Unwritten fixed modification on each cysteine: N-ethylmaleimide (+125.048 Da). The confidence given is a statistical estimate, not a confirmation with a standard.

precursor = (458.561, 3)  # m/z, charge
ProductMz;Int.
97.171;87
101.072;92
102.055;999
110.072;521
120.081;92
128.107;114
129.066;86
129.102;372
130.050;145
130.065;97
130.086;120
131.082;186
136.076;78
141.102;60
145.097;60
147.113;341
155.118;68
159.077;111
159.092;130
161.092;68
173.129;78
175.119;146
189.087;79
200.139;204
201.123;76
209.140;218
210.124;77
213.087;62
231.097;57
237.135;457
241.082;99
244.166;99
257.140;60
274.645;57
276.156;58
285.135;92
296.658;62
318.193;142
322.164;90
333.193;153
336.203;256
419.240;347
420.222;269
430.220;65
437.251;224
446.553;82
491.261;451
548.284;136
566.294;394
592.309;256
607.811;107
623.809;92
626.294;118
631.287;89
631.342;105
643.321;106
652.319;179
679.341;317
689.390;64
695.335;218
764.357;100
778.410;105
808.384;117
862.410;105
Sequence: HVVTEESTASWK (0.99)
Calculated monoisotopic mass: 1372.6623 Da
Matched intensity: 71%
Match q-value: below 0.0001
Precursor neutral mass: 1372.661 Da
Residues the ladder does not order: H1-V2
Fragment matches: immonium E (102.055), immonium H (110.072), y1-H2O (129.102), y1-NH3 (130.086), int(AS-CO) (131.082), y1 (147.113), int(AS) (159.077), immonium W (159.092), int(ST-CO) (161.092), int(VT-CO) (173.129), int(ST) (189.087), int(VT) (201.123), a2 (209.140), b4-H2O^2 (210.124), int(TE-H2O) (213.087), int(TE) (231.097), b2 (237.135), b5-H2O^2 (274.645), y5^2 (296.658), b3-H2O (318.193), y2 (333.193), b3 (336.203), b4-H2O (419.240), y3 (420.222), b4 (437.251), y4 (491.261), b5-H2O (548.284), b5 (566.294), y5 (592.309), y6 (679.341), b6 (695.335), b7-H2O (764.357), y7 (808.384)

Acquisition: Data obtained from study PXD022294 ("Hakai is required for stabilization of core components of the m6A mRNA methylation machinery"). Organism of origin: Drosophila melanogaster. Conditions of this sample: strain: S2R+; material: cells; genotype: control knockdown (lacZ dsRNA). Protease for the digest: trypsin. Instrument: Q Exactive Plus; fragmentation: HCD.